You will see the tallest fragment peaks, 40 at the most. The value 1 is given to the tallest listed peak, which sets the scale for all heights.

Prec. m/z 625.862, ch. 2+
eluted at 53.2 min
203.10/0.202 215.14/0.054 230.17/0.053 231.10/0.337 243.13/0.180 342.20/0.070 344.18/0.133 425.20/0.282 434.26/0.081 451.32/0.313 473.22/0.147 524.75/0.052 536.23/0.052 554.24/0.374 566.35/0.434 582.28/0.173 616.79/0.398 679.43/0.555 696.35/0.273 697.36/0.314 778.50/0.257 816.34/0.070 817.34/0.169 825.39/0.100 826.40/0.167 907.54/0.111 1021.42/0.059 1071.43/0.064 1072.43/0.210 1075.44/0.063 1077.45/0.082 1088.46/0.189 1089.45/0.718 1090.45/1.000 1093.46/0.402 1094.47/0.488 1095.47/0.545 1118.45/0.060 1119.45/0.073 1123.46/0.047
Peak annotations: 203.10 a(2), 231.10 b(2), 342.20 int. LEV, 344.18 b(3), 451.32 y(1), 473.22 b(4), 566.35 y(2), 679.43 y(3), 778.50 y(4), 907.54 y(5)
Match: TELEVLDK[+304.2071]
Probability: 99%
Chemical formula: C49[13C]7H96N10[15N]2O19
Theoretical neutral mass: 1249.7090 Da
Share of listed intensity explained: 27%
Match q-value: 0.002
Measured neutral mass: 1249.709 Da

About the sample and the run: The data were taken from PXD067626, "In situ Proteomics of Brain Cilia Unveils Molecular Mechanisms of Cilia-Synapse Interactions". The biological source of the sample is Mus musculus. Experimental condition: extract: streptavidin-enriched biotinylated proteins; fraction: fraction 1. The peptides come from proteins digested with trypsin. Precursors were fragmented using HCD.